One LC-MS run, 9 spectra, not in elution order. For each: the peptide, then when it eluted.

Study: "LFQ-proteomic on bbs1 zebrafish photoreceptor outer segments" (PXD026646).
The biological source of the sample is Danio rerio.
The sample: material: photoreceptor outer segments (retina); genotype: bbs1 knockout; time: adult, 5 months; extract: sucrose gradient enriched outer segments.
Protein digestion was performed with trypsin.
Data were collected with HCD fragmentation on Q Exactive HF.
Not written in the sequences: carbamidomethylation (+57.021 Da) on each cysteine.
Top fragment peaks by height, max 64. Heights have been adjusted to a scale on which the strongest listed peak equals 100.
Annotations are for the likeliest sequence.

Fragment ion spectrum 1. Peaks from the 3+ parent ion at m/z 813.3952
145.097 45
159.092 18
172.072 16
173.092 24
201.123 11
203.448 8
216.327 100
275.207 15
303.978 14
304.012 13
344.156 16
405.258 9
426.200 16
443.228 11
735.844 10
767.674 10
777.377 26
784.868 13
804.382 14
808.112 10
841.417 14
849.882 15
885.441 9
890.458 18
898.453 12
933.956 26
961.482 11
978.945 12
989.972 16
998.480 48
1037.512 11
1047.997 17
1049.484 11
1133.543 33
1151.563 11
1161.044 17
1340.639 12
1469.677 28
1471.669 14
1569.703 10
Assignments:
m/z 275.207: y2
m/z 777.377: y7
m/z 890.458: y8
m/z 1037.512: y9
m/z 1340.639: y12
m/z 1469.677: y13
m/z 784.868: y14++
m/z 841.417: y15++
m/z 933.956: y17++
m/z 998.480: y18++
m/z 1133.543: y21++
m/z 173.092: b2
m/z 344.156: b4
m/z 443.228: b5
m/z 989.972: y18-NH3++
m/z 426.200: b5-NH3
m/z 145.097: a2
m/z 172.072: int. GN
m/z 201.123: int. LS
Leading candidate: TAGNVEANLVESSEFLSNADDKK
Estimated confidence: 0.99
Elution time: 76.7 minutes

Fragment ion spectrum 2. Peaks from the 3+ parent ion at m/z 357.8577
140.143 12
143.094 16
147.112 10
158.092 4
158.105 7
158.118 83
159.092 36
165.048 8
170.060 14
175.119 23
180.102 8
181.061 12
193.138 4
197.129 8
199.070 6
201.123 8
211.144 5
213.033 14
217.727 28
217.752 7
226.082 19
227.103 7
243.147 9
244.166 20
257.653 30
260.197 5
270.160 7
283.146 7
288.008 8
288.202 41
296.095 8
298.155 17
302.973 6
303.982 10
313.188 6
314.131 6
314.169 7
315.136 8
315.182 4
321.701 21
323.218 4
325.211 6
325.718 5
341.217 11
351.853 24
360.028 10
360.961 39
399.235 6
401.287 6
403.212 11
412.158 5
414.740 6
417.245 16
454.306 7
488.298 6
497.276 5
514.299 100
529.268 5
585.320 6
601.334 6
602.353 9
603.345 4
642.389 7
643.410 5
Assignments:
m/z 175.119: y1
m/z 288.202: y2
m/z 417.245: y3
m/z 514.299: y4
m/z 257.653: y4++
m/z 642.389: y5
m/z 321.701: y5++
m/z 414.740: y6++
m/z 158.092: y1-NH3
m/z 399.235: y3-H2O
m/z 497.276: y4-NH3
m/z 313.188: y5-NH3++
m/z 226.082: b2-H2O
m/z 412.158: b3-H2O
m/z 351.853: prec-H2O+++
m/z 227.103: int. PE
m/z 315.182: int. WK
m/z 159.092: immonium W
Leading candidate: QDWKPEIR
Estimated confidence: 0.99
Elution time: 36.1 minutes

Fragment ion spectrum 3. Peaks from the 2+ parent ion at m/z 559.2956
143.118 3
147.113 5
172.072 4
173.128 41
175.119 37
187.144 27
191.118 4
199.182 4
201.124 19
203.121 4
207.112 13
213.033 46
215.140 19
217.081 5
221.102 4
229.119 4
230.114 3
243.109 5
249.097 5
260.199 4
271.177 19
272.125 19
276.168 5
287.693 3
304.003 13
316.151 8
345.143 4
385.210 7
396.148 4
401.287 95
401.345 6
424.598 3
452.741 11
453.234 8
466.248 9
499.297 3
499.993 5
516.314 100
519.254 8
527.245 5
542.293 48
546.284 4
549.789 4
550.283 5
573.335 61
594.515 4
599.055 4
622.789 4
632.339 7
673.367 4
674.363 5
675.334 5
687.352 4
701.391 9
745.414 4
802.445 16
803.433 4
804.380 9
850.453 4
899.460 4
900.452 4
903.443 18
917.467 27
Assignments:
m/z 175.119: y1
m/z 276.168: y2
m/z 573.335: y5
m/z 701.391: y6
m/z 802.445: y7
m/z 917.467: y8
m/z 201.124: b2
m/z 316.151: b3
m/z 899.460: y8-H2O
m/z 900.452: y8-NH3
m/z 527.245: b5-H2O
m/z 173.128: a2
m/z 550.283: prec-H2O++
m/z 345.143: int. DTQ
Leading candidate: SLDTQPSLTR
Estimated confidence: 0.99
Elution time: 34.5 minutes

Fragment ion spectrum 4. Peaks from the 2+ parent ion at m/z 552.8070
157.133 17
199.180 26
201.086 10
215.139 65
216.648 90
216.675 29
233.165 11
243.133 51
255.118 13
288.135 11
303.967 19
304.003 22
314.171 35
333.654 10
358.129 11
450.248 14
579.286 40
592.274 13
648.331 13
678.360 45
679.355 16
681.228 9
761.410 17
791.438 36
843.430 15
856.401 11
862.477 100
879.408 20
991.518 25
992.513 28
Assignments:
m/z 450.248: y3
m/z 579.286: y4
m/z 678.360: y5
m/z 791.438: y6
m/z 862.477: y7
m/z 991.518: y8
m/z 243.133: b2
m/z 314.171: b3
m/z 215.139: a2
m/z 201.086: int. EA
m/z 992.513: y8 M+1
Leading candidate: IEALVEQFR
Estimated confidence: 0.99
Elution time: 64.9 minutes

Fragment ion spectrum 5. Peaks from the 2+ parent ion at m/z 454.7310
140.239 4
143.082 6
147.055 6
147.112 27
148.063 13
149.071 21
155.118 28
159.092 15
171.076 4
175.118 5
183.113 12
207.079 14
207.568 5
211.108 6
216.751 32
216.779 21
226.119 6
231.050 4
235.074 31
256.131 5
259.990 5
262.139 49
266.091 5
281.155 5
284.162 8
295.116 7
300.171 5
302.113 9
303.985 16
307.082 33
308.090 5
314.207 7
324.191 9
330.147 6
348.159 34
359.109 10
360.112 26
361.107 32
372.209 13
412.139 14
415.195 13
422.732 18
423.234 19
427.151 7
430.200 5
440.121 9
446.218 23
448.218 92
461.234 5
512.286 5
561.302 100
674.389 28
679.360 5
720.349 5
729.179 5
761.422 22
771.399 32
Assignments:
m/z 147.112: y1
m/z 262.139: y2
m/z 448.218: y3
m/z 561.302: y4
m/z 281.155: y4++
m/z 674.389: y5
m/z 761.422: y6
m/z 235.074: b2
m/z 348.159: b3
m/z 372.209: y6-H2O++
m/z 171.076: b2-CH4SO
m/z 284.162: b3-CH4SO
m/z 330.147: b3-H2O
m/z 207.079: a2
m/z 422.732: prec-CH4SO++
m/z 446.218: prec-NH3++
m/z 300.171: int. IW
m/z 302.113: int. WD
m/z 314.207: int. SII
m/z 415.195: int. IWD
m/z 159.092: immonium W
m/z 423.234: prec-CH4SO++ M+1
Leading candidate: M(ox)SIIWDK
Estimated confidence: 0.99
Elution time: 47.8 minutes

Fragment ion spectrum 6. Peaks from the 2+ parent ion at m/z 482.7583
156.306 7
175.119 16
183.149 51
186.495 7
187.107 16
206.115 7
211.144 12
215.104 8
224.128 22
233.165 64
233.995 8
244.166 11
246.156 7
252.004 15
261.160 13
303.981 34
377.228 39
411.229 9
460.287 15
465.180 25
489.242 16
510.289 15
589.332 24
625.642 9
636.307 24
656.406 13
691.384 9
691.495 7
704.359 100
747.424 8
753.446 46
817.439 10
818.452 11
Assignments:
m/z 175.119: y1
m/z 460.287: y4
m/z 589.332: y5
m/z 704.359: y6
m/z 817.439: y7
m/z 261.160: b2
m/z 233.165: a2
Leading candidate: FLDEATIR
Estimated confidence: 0.99
Elution time: 49.4 minutes

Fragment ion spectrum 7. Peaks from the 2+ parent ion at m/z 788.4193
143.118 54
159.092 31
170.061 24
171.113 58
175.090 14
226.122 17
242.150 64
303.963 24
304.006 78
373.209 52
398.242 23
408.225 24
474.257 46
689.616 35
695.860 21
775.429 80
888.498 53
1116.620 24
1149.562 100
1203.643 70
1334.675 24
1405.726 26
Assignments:
m/z 373.209: y3
m/z 474.257: y4
m/z 775.429: y7
m/z 888.498: y8
m/z 1116.620: y10
m/z 1334.675: y12
m/z 1405.726: y13
m/z 171.113: b2
m/z 242.150: b3
m/z 1203.643: b12
m/z 143.118: a2
Leading candidate: GIAMSDLITTVTPEK
Estimated confidence: 0.99
Elution time: 85.8 minutes

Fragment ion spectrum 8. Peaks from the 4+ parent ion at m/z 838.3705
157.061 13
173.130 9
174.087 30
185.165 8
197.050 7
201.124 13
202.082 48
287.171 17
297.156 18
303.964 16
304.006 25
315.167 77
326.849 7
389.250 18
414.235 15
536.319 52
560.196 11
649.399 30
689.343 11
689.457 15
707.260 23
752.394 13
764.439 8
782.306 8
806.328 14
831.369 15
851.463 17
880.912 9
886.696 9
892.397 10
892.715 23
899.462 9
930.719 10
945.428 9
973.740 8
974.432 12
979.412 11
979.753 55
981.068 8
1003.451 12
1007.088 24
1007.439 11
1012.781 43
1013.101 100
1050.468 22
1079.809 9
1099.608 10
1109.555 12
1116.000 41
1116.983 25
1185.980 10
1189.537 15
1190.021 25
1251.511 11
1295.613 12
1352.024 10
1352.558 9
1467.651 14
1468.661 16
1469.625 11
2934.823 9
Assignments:
m/z 389.250: y3
m/z 536.319: y4
m/z 649.399: y5
m/z 764.439: y6
m/z 851.463: y7
m/z 1109.555: y9
m/z 1295.613: y11
m/z 1467.651: y13
m/z 831.369: y15++
m/z 880.912: y16++
m/z 945.428: y17++
m/z 1116.000: y20++
m/z 1189.537: y21++
m/z 892.397: y23+++
m/z 930.719: y24+++
m/z 979.753: y25+++
m/z 1012.781: y26+++
m/z 1050.468: y27+++
m/z 202.082: b2
m/z 315.167: b3
m/z 414.235: b4
m/z 1185.980: b21++
m/z 297.156: b3-H2O
m/z 174.087: a2
m/z 287.171: a3
m/z 173.130: int. SL-CO
m/z 201.124: int. SL
m/z 560.196: int. FDCH
m/z 1468.661: y13 M+1
Leading candidate: NSLVFDCHFPEDEVGHGDGEEESDIFTIR
Estimated confidence: 0.99
Elution time: 91.5 minutes

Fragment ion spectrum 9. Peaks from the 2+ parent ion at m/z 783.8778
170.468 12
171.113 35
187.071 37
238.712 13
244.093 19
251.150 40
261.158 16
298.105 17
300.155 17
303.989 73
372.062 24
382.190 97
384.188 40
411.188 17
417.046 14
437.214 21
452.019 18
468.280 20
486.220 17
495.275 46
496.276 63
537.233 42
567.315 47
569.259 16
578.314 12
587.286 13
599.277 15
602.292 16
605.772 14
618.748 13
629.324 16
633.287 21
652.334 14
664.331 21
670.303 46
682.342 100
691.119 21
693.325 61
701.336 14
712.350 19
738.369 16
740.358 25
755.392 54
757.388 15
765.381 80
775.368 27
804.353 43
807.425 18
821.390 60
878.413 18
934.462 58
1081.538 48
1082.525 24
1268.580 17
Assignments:
m/z 261.158: y2
m/z 537.233: y4
m/z 693.325: y6
m/z 821.390: y7
m/z 411.188: y7++
m/z 934.462: y8
m/z 1081.538: y9
m/z 171.113: b2
m/z 300.155: b3
m/z 486.220: b5
m/z 633.287: b6
m/z 629.324: y6-CH4SO
m/z 757.388: y7-CH4SO
m/z 804.353: y7-NH3
m/z 775.368: prec-NH3++
m/z 244.093: int. GEG
Leading candidate: IGEGEFIQGVM(ox)ENK
Estimated confidence: 0.99
Elution time: 56.9 minutes